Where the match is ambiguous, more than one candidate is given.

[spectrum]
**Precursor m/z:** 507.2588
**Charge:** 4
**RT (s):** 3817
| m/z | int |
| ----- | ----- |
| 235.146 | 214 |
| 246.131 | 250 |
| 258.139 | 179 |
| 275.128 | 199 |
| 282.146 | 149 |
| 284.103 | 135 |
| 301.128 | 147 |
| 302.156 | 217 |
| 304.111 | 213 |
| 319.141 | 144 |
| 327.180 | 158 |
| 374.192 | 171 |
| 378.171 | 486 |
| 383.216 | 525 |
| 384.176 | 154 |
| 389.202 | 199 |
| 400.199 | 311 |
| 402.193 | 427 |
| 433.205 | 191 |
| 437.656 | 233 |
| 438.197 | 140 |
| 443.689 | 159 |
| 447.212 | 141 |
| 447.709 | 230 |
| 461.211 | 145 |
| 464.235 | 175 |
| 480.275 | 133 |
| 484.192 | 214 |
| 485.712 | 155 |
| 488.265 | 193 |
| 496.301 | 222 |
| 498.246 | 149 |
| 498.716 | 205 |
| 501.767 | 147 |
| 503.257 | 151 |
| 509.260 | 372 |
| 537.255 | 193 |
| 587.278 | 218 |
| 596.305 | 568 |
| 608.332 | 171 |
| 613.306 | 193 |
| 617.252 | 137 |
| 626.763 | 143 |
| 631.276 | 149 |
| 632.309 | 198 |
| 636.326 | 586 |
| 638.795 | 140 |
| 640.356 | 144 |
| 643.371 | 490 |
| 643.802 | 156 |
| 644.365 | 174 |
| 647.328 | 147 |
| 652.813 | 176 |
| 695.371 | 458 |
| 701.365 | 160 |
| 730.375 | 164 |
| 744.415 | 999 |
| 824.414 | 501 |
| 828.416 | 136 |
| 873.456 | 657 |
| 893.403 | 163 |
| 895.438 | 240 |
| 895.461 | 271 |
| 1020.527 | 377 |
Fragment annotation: y(3) 383.216; y(4) 496.301; y(5) 643.371; y(6) 744.415; y(7) 873.456; y(8) 1020.527; y(10)++ 647.328; y(11)+++ 464.235; b(3) 400.199; b(4) 537.255; b(5) 636.326; b(7) 893.403; b(7)++ 447.212; y(8)-H2O++ 501.767; b(7)-H2O++ 438.197; a(2) 235.146; a(4) 509.260; a(5) 608.332; int. HHV 374.192
Rank 1: VYHHVPC(cam)IFETFLHAR
Confidence in the match: 99%
Alternative assignments: nothing close
Modifications: carbamidomethylation on C7; Formula: C95H136N26O22S; Theoretical neutral mass: 2025.0043 Da; Precursor error: +0.9 ppm; Intensity explained: 39%; Bond coverage: 11 of 15; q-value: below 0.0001; Order taken from the database: V1-H3, H14-R16

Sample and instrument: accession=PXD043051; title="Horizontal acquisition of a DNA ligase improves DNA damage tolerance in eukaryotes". Sample organism: Adineta vaga. Sample conditions: material: whole animal soluble protein extract. Proteins were subjected to digestion with trypsin. The mass spectrometer used for acquisition was timsTOF Pro.